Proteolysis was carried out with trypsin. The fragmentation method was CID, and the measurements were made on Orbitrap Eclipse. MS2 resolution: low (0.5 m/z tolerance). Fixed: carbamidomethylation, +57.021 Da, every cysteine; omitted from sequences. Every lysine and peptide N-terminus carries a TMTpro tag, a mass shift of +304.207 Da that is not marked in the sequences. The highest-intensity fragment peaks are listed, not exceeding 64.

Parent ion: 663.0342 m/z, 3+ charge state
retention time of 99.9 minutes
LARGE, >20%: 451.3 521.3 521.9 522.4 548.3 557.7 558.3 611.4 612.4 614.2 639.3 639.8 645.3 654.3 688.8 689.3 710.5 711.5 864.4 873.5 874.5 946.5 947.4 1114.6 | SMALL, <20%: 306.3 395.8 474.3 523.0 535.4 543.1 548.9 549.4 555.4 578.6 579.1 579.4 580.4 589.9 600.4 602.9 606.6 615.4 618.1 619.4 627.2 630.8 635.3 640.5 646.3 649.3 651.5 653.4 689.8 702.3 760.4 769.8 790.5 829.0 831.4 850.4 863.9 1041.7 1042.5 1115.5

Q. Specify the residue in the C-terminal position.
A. R = arginine.

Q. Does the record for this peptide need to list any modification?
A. Nope.

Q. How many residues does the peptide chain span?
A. Length: 14 residues.

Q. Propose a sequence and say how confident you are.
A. SYFEDPAYVPLLLR 99%

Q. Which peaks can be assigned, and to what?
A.
611.4: y5
306.3: y5++
710.5: y6
873.5: y7
1041.7: y9
521.3: y9++
579.1: y10++
555.4: b2
702.3: b3
831.4: b4
946.5: b5
1114.6: b7
557.7: b7++
639.8: b8++
689.3: b9++
850.4: b12++
548.9: b7-H2O++
1042.5: y9 13C
1115.5: b7 13C

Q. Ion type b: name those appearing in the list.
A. b2, b3, b4, b5, b7, b8, b9 and b12.

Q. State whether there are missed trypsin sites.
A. No missed cleavages.